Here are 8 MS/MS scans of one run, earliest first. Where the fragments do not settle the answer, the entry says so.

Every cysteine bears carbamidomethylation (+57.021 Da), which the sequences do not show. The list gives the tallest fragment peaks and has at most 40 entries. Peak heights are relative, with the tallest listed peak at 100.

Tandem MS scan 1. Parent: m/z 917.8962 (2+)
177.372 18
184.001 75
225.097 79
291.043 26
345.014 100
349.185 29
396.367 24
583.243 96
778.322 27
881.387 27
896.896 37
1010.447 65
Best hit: SHQEDRAGHGHSADSSR at M+1
Estimated confidence: 0.35
Other candidates: SHQ(deam)EDRAGHGHSADSSR, 0.30; another sequence or form, 0.35
Deamidation and a 13C precursor both add about 1 Da.
Fragment ions (top candidate): [(225.10, "b2"), (349.19, "y3"), (778.32, "b15-NH3^2+"), (881.39, "b8"), (1010.45, "y10")]

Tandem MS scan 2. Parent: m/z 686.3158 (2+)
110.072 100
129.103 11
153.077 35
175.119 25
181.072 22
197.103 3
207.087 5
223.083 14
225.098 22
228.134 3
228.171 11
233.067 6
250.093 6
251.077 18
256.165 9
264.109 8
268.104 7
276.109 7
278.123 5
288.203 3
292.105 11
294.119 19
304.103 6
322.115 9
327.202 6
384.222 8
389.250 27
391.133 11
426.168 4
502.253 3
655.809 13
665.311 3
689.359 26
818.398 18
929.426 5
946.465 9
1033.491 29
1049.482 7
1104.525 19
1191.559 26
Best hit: (carb)-HSASQEGQDTIR
Estimated confidence: 0.90
Other candidates: nothing close
Error: -0.3 ppm | Bonds covered: 9 of 11 | Protein's organism: Homo sapiens
Fragment ions: [(110.07, "imm(H)"), (153.08, "a1"), (175.12, "y1"), (181.07, "b1"), (250.09, "b2-H2O"), (268.10, "b2"), (288.20, "y2"), (389.25, "y3"), (426.17, "b4"), (689.36, "y6"), (818.40, "y7"), (929.43, "y8-NH3"), (946.47, "y8"), (1033.49, "y9"), (1104.53, "y10"), (1191.56, "y11")]

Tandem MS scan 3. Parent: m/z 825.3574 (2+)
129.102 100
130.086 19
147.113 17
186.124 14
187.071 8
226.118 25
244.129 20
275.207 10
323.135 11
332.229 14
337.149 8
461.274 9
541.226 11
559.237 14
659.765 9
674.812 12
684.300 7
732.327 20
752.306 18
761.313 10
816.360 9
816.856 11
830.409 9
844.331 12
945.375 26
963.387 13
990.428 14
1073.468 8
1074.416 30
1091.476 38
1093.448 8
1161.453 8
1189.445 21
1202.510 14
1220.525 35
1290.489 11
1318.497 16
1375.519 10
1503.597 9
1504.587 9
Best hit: ADDKETCFAEEGKK, carrying a sodium ion in place of a proton (+21.982 Da) at an undetermined site
Estimated confidence: 0.90
Other candidates: nothing close
Protein's organism: Homo sapiens
Fragment ions: [(129.10, "y1-H2O"), (130.09, "y1-NH3"), (147.11, "y1"), (186.12, "int(GK)"), (187.07, "b2"), (244.13, "int(DK)"), (275.21, "y2"), (332.23, "y3"), (461.27, "y4"), (541.23, "b5-H2O"), (559.24, "b5"), (674.81, "y11^2+"), (732.33, "y12^2+"), (752.31, "b13^2+"), (816.36, "parent-H2O^2+"), (816.86, "parent-H2O^2+ isotope"), (830.41, "y7"), (990.43, "y8"), (1073.47, "y9-H2O"), (1091.48, "y9"), (1161.45, "a10"), (1189.45, "b10"), (1202.51, "y10-H2O"), (1220.53, "y10"), (1290.49, "a11"), (1318.50, "b11"), (1375.52, "b12"), (1503.60, "b13")]

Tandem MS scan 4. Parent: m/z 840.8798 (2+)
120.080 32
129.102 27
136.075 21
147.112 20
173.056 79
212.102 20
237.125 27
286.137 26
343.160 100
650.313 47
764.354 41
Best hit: (carb)-ELGATECINPQDYK
Estimated confidence: 0.40
Other candidates: another sequence or form, 0.60
Fragment ions: [(129.10, "y1-H2O"), (136.08, "imm(Y)"), (147.11, "y1"), (173.06, "b1"), (212.10, "int(NP)"), (286.14, "b2"), (343.16, "b3"), (650.31, "y5"), (764.35, "y6")]

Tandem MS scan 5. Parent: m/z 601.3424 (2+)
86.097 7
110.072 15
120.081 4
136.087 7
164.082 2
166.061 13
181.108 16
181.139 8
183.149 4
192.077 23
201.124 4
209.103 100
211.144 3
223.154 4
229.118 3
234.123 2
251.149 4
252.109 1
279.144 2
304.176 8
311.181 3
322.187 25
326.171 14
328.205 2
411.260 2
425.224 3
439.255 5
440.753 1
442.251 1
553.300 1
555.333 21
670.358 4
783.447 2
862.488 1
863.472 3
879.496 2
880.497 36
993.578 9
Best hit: AHLPLDINFR(+6)
Estimated confidence: 0.99
Other candidates: nothing close
Error: -0.7 ppm | Bonds covered: 8 of 9 | Protein's organism: Homo sapiens
Fragment ions: [(86.10, "imm(L/I)"), (110.07, "imm(H)"), (120.08, "imm(F)"), (181.11, "a2"), (181.14, "y1"), (183.15, "int(LP-CO)"), (201.12, "int(LD-CO)"), (209.10, "b2"), (211.14, "int(LP)"), (223.15, "int(HL-CO)"), (229.12, "int(LD)"), (251.15, "int(HL)"), (304.18, "b3-H2O"), (311.18, "y2-NH3"), (322.19, "b3"), (326.17, "int(PLD)"), (328.21, "y2"), (425.22, "y3-NH3"), (439.26, "int(LPLD)"), (440.75, "y7^2+"), (442.25, "y3"), (553.30, "int(PLDIN)"), (555.33, "y4"), (670.36, "y5"), (783.45, "y6"), (862.49, "y7-H2O"), (863.47, "y7-NH3"), (880.50, "y7"), (993.58, "y8")]

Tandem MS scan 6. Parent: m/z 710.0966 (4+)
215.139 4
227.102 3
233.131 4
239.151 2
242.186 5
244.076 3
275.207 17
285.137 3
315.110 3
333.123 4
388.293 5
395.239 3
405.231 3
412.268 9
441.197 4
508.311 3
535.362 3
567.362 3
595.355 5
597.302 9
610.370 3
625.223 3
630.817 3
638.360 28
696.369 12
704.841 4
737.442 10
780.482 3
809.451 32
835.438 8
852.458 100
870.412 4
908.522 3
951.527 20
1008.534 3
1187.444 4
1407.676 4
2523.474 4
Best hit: (carb)-LVRPEVDVM(ox)CTAFHDNEETFLKK
Estimated confidence: 0.90
Other candidates: nothing close
Error: +1.7 ppm | Bonds covered: 12 of 22 | Protein's organism: Homo sapiens
Fragment ions: [(227.10, "int(PE)"), (242.19, "int(LK)"), (275.21, "y2"), (285.14, "int(FH)"), (333.12, "int(CTA)"), (388.29, "y3"), (395.24, "b3-NH3"), (412.27, "b3"), (441.20, "int(PEVD)"), (535.36, "y4"), (610.37, "a5"), (630.82, "y10^2+"), (638.36, "b5"), (737.44, "b6"), (835.44, "b7-NH3"), (852.46, "b7"), (870.41, "y14^2+"), (951.53, "b8"), (1008.53, "y8"), (1407.68, "y11")]

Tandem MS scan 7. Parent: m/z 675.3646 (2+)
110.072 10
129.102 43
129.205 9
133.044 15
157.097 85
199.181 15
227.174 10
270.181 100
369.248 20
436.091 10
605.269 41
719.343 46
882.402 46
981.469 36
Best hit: (carb)-LLVHQRM(ox)HTR
Estimated confidence: 0.35
Other candidates: another sequence or form, 0.65
Fragment ions: [(110.07, "imm(H)"), (129.10, "a1"), (157.10, "b1"), (270.18, "b2"), (369.25, "b3"), (981.47, "y7")]

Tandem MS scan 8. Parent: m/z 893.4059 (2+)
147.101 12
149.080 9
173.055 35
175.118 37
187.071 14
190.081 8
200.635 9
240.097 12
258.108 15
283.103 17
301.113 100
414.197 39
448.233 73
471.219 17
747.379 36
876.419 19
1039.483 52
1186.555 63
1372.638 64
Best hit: (carb)-EQLGEFYEALDCLR
Estimated confidence: 0.90
Other candidates: nothing close
Error: -3.8 ppm | Bonds covered: 10 of 13 | Protein's organism: Homo sapiens
Fragment ions: [(173.06, "b1"), (175.12, "y1"), (187.07, "int(GE)"), (283.10, "b2-H2O"), (301.11, "b2"), (414.20, "b3"), (448.23, "y3"), (471.22, "b4"), (747.38, "y6"), (876.42, "y7"), (1039.48, "y8"), (1186.56, "y9")]

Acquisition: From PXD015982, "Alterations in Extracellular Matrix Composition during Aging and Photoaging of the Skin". Material from Homo sapiens was analysed. The digestion used trypsin. Instrument of acquisition: LTQ Orbitrap Velos.